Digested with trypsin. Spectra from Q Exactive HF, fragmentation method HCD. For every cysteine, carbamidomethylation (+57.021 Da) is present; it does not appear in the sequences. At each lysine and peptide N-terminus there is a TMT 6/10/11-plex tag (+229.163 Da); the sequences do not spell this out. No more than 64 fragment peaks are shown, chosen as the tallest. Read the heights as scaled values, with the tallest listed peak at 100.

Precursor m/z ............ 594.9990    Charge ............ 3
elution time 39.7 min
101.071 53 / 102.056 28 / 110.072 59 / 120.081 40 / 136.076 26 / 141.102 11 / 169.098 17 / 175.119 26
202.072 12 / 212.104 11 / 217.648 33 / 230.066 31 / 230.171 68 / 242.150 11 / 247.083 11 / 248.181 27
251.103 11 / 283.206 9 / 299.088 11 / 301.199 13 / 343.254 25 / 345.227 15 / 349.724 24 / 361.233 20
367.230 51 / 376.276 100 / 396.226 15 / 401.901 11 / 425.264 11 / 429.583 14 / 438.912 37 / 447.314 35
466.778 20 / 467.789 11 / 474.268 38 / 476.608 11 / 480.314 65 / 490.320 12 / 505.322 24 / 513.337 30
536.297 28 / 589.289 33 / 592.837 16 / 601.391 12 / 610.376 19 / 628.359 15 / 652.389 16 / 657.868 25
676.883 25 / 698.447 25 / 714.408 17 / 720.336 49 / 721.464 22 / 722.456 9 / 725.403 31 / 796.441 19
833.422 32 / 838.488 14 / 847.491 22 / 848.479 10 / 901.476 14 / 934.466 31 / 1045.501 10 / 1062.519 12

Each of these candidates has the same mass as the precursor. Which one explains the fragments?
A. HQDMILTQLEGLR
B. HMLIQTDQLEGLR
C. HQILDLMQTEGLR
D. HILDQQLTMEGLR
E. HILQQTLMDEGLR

Choose E, HILQQTLMDEGLR. Ion types: b and y; matched: 4 for A, 4 for B, 7 for C, 5 for D and 13 for E.

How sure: 0.99
Peak identities: 175.12: y(1); 345.23: y(3); 474.27: y(4); 589.29: y(5); 720.34: y(6); 833.42: y(7); 934.47: y(8); 1062.52: y(9); 367.23: b(1); 480.31: b(2); 721.46: b(4); 361.23: b(4)(2+); 425.26: b(5)(2+); 1045.50: y(9)-17; 466.78: b(6)-18(2+); 101.07: immonium Q; 102.06: immonium E; 110.07: immonium H; 230.17: whole tag